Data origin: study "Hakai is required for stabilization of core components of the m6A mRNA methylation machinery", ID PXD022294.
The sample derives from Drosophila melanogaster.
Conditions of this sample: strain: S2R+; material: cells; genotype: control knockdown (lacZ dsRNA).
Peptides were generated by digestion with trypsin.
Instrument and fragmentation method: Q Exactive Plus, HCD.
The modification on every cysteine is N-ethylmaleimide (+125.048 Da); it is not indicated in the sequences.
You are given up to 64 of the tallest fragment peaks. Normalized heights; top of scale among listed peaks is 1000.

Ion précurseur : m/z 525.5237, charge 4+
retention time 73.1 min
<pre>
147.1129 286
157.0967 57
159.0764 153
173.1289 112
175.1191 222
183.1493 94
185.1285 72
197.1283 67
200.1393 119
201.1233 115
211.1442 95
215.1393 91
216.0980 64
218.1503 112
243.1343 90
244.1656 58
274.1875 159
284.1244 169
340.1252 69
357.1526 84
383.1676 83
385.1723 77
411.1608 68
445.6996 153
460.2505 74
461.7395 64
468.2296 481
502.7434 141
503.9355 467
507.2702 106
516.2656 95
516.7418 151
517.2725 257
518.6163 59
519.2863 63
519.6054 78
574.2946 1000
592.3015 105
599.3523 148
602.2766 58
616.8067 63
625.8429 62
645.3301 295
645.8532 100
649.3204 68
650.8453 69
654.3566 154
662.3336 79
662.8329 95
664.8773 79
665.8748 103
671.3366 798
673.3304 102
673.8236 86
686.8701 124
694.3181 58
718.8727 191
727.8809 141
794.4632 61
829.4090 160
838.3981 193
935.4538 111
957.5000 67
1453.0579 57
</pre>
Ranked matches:
1. SAADKENLKTPADLAGGGNAAK | 0.99
Modified residues: none | Precursor mass error: +0.1 ppm | Intensity explained: 46% | Residues whose order the peaks leave open: S1-A2, A3-E6, N7-L8, T10-D13, G18-A20
Ions assigned:
147.1129  y1
159.0764  b2
185.1285  internal-LA
200.1393  y2-H2O
201.1233  y2-NH3
218.1503  y2
284.1244  internal-PAD
385.1723  internal-TPAD
460.2505  y5
517.2725  y6
574.2946  y7
602.2766  b6
645.3301  y8
662.3336  b13-H2O++
662.8329  b13-H2O++ iso1
671.3366  b13++
718.8727  b14-H2O++
727.8809  b14++
829.4090  b8
957.5000  b9